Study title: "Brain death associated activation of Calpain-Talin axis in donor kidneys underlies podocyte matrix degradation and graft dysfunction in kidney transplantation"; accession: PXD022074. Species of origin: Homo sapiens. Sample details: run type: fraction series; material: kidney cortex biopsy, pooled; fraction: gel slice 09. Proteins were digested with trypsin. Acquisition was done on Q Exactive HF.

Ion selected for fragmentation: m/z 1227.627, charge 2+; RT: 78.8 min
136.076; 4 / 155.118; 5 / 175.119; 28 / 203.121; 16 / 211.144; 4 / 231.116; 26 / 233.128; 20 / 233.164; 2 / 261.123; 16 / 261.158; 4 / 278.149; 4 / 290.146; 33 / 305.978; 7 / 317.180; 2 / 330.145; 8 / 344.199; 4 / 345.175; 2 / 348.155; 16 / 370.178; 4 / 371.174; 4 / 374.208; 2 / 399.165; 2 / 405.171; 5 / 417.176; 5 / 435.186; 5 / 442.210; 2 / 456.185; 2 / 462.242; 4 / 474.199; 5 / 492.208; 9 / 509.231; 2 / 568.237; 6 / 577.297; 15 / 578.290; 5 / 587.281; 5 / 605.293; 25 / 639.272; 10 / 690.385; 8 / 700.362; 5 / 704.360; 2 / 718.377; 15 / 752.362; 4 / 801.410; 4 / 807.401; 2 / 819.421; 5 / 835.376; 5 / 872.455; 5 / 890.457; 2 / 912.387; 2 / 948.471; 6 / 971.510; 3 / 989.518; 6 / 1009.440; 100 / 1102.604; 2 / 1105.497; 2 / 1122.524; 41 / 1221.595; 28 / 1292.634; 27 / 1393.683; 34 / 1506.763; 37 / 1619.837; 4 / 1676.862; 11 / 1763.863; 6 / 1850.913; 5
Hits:
- VMLPYSSGILTAVLPC[Carbamidomethyl]LAYDDR (0.99)
Formula: C110H176N26O33S2 | Share of listed intensity explained: 80% | Cleavages seen: 18 of 21 | Taxon: Homo sapiens | Neutral mass: 2453.239 Da | Stretches of unproven order: V1-M2, P4-Y5
Fragment annotation:
- y1, 175.12
- y2, 290.15
- y3, 405.17
- y4, 568.24
- y5, 639.27
- y6, 752.36
- y7, 912.39
- y8, 1009.44
- y9, 1122.52
- y10, 1221.60
- y11, 1292.63
- y12, 1393.68
- y13, 1506.76
- y14, 1619.84
- y15, 1676.86
- y17, 1850.91
- b2, 231.12
- b3, 344.20
- b9, 948.47
- y9-17, 1105.50
- y14-18^2, 801.41
- a2, 203.12
- LP internal, 211.14
- PY-28 internal, 233.13
- PY internal, 261.12
- PYS-18 internal, 330.15
- SSGI internal, 345.18
- PYS internal, 348.16
- LPC[Carbamidomethyl] internal, 371.17
- LPY internal, 374.21
- PYSS internal, 435.19
- PC[Carbamidomethyl]LA internal, 442.21
- PYSSG internal, 492.21
- PYSSGI internal, 605.29
- imm Y, 136.08